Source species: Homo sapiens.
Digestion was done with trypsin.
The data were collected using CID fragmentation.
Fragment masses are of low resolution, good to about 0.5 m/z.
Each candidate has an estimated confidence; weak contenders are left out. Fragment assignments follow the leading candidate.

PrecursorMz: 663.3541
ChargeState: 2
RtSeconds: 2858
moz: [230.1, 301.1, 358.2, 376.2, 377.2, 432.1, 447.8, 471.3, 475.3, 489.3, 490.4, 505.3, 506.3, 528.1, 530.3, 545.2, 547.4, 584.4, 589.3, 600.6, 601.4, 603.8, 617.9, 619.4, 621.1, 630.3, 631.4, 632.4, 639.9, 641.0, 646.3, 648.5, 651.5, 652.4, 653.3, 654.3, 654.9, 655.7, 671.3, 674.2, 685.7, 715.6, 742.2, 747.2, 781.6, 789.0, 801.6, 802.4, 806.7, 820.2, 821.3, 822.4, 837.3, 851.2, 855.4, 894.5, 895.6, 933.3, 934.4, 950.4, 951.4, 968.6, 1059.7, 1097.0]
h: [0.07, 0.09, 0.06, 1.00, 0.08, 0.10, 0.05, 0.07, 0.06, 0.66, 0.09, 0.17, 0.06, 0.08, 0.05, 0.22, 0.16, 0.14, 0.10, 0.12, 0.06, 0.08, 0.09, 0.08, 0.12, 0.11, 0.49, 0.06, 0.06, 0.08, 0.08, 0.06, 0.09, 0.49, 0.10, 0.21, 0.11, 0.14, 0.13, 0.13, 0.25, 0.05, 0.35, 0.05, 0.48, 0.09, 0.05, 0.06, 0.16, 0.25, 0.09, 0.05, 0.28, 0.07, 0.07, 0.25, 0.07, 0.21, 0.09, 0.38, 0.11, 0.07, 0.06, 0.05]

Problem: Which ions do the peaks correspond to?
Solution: 230.1 b2; 301.1 b3; 358.2 y1-H2O; 376.2 y1; 377.2 y1 13C; 432.1 b4; 447.8 y5++; 471.3 y2-H2O; 489.3 y2; 490.4 y2 13C; 528.1 b5-NH3; 545.2 b5; 646.3 a6; 652.4 y3; 653.3 y3 13C; 654.3 precursor-H2O++; 674.2 b6; 781.6 y4; 820.2 b7-NH3; 821.3 b7-NH3 13C; 837.3 b7; 894.5 y5; 895.6 y5 13C; 933.3 b8-NH3; 934.4 b8-NH3 13C; 950.4 b8; 951.4 b8 13C

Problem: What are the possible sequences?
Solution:
- DNAMLEYLK[TMT6plex] (0.99)